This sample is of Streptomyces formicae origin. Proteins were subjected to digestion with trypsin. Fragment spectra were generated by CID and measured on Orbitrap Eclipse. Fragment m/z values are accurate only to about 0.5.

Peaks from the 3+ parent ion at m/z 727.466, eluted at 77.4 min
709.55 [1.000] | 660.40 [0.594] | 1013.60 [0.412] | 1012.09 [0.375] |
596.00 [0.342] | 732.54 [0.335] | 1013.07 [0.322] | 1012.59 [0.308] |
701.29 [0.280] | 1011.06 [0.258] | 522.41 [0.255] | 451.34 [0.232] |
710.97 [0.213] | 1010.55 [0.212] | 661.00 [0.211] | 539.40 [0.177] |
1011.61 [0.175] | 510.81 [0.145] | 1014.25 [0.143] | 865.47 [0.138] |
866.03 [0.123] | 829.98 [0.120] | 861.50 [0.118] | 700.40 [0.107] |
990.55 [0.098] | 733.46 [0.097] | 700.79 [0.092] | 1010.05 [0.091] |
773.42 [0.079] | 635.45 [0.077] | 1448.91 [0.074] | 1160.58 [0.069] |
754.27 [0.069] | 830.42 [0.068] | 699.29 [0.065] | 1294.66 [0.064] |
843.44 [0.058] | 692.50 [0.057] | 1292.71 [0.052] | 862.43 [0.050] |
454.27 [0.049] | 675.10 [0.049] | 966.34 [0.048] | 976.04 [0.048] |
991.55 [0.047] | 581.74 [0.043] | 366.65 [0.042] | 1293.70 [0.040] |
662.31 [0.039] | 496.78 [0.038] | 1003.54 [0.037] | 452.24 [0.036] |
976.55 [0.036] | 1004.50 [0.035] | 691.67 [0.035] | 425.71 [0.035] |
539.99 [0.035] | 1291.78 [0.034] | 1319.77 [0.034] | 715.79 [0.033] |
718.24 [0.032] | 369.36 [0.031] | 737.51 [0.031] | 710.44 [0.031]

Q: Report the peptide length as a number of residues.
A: The peptide has 12 residues.

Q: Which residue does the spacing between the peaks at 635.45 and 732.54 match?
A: The spacing comes out at 97.09. That corresponds to proline (P), residue mass 97.05.

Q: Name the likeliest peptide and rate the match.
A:
- [+304.2071]-K[+304.2071]LGLGLEEPLAK[+304.2071] [0.99]

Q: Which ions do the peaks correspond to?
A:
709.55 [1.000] a1 | 660.40 [0.594] b7 2+ | 1013.60 [0.412] ? | 1012.09 [0.375] ? |
596.00 [0.342] b6 2+ | 732.54 [0.335] y4 | 1013.07 [0.322] ? | 1012.59 [0.308] ? |
701.29 [0.280] ? | 1011.06 [0.258] ? | 522.41 [0.255] y2 | 451.34 [0.232] y1 |
710.97 [0.213] ? | 1010.55 [0.212] ? | 661.00 [0.211] ? | 539.40 [0.177] b5 2+ |
1011.61 [0.175] ? | 510.81 [0.145] b4 2+ | 1014.25 [0.143] ? | 865.47 [0.138] b11 2+ |
866.03 [0.123] ? | 829.98 [0.120] b10 2+ | 861.50 [0.118] y5 | 700.40 [0.107] ? |
990.55 [0.098] y6 | 733.46 [0.097] y4 isotope | 700.79 [0.092] ? | 1010.05 [0.091] ? |
773.42 [0.079] b9 2+ | 635.45 [0.077] y3 | 1448.91 [0.074] b8 | 1160.58 [0.069] y8 |
754.27 [0.069] ? | 830.42 [0.068] ? | 699.29 [0.065] ? | 1294.66 [0.064] ? |
843.44 [0.058] ? | 692.50 [0.057] ? | 1292.71 [0.052] ? | 862.43 [0.050] y5 isotope |
454.27 [0.049] ? | 675.10 [0.049] ? | 966.34 [0.048] ? | 976.04 [0.048] ? |
991.55 [0.047] y6 isotope | 581.74 [0.043] ? | 366.65 [0.042] ? | 1293.70 [0.040] ? |
662.31 [0.039] ? | 496.78 [0.038] ? | 1003.54 [0.037] ? | 452.24 [0.036] y1 isotope |
976.55 [0.036] ? | 1004.50 [0.035] ? | 691.67 [0.035] ? | 425.71 [0.035] ? |
539.99 [0.035] ? | 1291.78 [0.034] ? | 1319.77 [0.034] b7 | 715.79 [0.033] ? |
718.24 [0.032] ? | 369.36 [0.031] b1 2+ | 737.51 [0.031] b1 | 710.44 [0.031] ?

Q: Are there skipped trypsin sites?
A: 1, namely after K1.

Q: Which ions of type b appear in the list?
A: b1, b4, b5, b6, b7, b8, b9, b10 and b11.

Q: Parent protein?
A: glycerophosphodiester phosphodiesterase (KY5_1352c, A0A291Q3N0), residues 211 to 222.